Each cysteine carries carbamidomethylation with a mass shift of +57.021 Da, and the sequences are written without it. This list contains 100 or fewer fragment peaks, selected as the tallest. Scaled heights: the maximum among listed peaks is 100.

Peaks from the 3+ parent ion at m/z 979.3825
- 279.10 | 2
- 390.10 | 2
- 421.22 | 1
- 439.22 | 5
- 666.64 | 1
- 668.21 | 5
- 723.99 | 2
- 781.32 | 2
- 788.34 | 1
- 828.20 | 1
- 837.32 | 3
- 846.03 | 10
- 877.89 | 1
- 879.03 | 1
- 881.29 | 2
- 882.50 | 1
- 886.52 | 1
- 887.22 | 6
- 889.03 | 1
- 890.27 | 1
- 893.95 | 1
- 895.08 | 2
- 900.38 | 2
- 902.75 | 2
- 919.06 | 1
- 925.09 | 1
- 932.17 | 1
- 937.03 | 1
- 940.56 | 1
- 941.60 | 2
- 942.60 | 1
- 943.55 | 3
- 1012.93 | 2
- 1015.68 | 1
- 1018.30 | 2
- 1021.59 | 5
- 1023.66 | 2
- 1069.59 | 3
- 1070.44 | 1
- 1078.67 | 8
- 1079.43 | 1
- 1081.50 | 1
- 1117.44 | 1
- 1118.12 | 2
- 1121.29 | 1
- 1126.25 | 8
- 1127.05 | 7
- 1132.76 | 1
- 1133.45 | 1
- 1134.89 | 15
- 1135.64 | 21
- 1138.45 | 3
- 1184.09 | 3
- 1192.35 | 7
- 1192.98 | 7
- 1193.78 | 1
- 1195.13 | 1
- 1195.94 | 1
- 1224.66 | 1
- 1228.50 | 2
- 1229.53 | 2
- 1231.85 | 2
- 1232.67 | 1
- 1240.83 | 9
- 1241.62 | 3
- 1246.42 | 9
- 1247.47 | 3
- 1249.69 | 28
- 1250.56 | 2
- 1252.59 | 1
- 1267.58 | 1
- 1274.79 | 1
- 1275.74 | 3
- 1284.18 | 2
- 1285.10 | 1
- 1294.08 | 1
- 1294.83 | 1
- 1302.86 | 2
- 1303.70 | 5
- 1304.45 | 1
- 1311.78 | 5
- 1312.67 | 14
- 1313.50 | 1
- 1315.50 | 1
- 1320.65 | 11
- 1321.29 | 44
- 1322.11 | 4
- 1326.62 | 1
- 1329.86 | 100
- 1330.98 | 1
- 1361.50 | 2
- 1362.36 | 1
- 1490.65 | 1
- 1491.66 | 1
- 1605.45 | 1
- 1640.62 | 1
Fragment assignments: y2 279.10 | y3 439.22 | y5 668.21 | y12^2 723.99 | y14^2 846.03 | y19^2 1138.45 | y21^2 1275.74 | b11 1246.42 | b18^2 1021.59 | b19^2 1078.67 | b20^2 1134.89 | b21^2 1192.35 | b22^2 1249.69 | b23^2 1329.86 | b19-H2O^2 1069.59 | b23-H2O^2 1320.65 | b23-NH3^2 1321.29 | b22-H2O^2 or b22-NH3^2 1240.83 | b11 13C 1247.47
Interpretation: IGDTCDNNQDIDEDGHQNNLDNCPY (confidence 0.99)
Molecular formula: C115H170N36O51S2 | Error: -0.0 ppm | Bonds covered: 10 of 24 | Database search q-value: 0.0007 | Measured neutral mass: 2935.126 Da | Cleavage: one end was not made by the enzyme

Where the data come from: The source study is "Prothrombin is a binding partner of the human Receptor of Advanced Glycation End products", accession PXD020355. Sample source (organism): Homo sapiens. The study searched for new binding partners of the receptor for advanced glycation end products (RAGE) in human plasma. It used pull-down assays with the RAGE ectodomain, separated the bound proteins by SDS-PAGE, and identified excised gel bands by LC-MS/MS. Each run is one gel spot or band from a pull-down experiment. Conditions of this sample: material: plasma; extract: pull-down eluate, SDS-PAGE gel band, trypsin and chymotrypsin in-gel digest; fraction: gel spot 61. The protease here was trypsin. Instrument: LTQ Orbitrap; fragmentation: CID. Fragment m/z values are accurate only to about 0.5.